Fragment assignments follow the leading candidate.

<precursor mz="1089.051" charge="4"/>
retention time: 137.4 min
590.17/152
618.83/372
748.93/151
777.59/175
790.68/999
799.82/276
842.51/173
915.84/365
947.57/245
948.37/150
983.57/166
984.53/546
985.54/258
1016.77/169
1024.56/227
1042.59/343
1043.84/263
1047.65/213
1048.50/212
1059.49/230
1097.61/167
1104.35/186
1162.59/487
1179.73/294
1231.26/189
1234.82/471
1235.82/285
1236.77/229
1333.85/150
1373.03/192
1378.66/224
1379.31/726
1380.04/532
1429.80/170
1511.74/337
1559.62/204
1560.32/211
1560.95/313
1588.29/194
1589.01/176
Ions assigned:
984.53: y(6)
1234.82: y(8)
618.83: b(9) 2+
1042.59: b(7)
1179.73: b(8)
1235.82: y(8) M+1
799.82: b(12) 2+
985.54: y(6) M+1
947.57: b(15) 2+ or y(22)-H2O 3+
1024.56: b(7)-H2O
1378.66: y(21) 2+
1047.65: b(17) 2+
1560.32: b(25) 2+
1559.62: y(24) 2+
1373.03: b(22) 2+
1104.35: b(18) 2+
842.51: b(5)
1016.77: y(14) 2+
1097.61: y(7)
748.93: b(11) 2+
1333.85: y(9) or b(10)
Hits: {"[TMT6plex]-LQELEAEHGPYTPAQAEIDYQMYLVHINTEYTK[TMT6plex]": 0.90}
Theoretical neutral mass: 4352.1717 Da; Share of listed intensity explained: 47%; Cleavages seen: 13 of 32; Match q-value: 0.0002; Species: Paratrimastix pyriformis; Measured neutral mass: 4352.175 Da

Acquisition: The sample was prepared from Paratrimastix pyriformis. Sample details: material: cells; tmt channels: differential centrifugation subcellular fractions (LOPIT). Enzyme used for proteolysis: trypsin. Precursors were fragmented using CID; instrument: Orbitrap Fusion. Low-resolution MS/MS; allow 0.5 m/z on fragment masses.